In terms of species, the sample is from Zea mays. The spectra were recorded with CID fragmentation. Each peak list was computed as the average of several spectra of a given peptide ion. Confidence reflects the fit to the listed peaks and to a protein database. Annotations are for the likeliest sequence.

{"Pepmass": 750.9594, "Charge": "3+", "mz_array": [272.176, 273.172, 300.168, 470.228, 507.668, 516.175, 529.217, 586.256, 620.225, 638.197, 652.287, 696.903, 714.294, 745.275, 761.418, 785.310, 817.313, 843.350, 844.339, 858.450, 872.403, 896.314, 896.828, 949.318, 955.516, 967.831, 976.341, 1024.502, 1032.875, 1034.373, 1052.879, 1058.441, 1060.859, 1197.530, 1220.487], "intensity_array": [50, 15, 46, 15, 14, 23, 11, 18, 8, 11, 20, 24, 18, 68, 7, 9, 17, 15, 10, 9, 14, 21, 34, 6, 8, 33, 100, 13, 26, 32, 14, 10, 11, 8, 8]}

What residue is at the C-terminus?
Lysine (K)

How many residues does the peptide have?
Its length is 17 residues.

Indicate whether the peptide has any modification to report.
Yes, the peptide carries carbamidomethylation on C3, carbamidomethylation on C4 and carbamidomethylation on C6.

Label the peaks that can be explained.
470.23: y4
714.29: y6 +ED
843.35: y7 +E
529.22: y9(2+) +DV
1220.49: y10 +Y
896.31: y14(2+)
976.34: y15(2+) +C(+57.02)
1032.88: y16(2+) +L
300.17: b2 +WL
620.23: b4 +C(+57.02)C(+57.02)
516.18: b7(2+) +NC(+57.02)H
1052.88: b16(2+)
967.83: y15-NH3(2+)
507.67: b7-NH3(2+)
272.18: a2
745.28: precursor-NH3(3+)
844.34: y7+i
896.83: y14(2+)+i

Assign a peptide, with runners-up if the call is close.
  WLC(+57.02)C(+57.02)NC(+57.02)HYDVEEDDHAK	confident

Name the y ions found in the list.
y4, y6, y7, y9, y10, y14, y15 and y16.

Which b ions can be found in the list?
b2, b4, b7 and b16.

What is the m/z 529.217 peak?
Identity of m/z 529.217: y9(2+) - the last 9 residues (DVEEDDHAK), charge 2+.